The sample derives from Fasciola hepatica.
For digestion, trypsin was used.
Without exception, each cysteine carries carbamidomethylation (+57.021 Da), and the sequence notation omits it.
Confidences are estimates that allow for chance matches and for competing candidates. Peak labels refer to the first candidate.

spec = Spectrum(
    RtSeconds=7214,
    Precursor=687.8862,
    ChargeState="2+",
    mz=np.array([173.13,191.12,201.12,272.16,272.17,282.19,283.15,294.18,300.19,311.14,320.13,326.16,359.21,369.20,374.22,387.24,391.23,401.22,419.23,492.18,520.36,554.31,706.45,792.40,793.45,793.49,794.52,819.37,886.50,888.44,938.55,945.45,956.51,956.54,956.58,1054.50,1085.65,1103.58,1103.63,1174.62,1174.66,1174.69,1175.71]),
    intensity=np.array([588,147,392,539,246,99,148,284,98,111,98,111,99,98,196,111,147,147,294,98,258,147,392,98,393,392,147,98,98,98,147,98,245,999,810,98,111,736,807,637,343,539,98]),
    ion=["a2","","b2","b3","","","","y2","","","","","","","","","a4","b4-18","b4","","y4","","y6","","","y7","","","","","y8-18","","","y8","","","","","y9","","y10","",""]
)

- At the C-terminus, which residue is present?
  Lysine, written K.

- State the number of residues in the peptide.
  Number of residues: 12.

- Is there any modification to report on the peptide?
  None to report.

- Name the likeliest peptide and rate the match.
  * SLAFYSSVLLFK (prob. 99%)

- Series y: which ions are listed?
  y2, y4, y6, y7, y8, y9 and y10.

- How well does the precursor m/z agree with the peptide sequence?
  The expected m/z is 687.8870, making the error -1.2 ppm.

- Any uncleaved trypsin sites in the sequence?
  No site was missed.

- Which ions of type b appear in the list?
  b2, b3 and b4.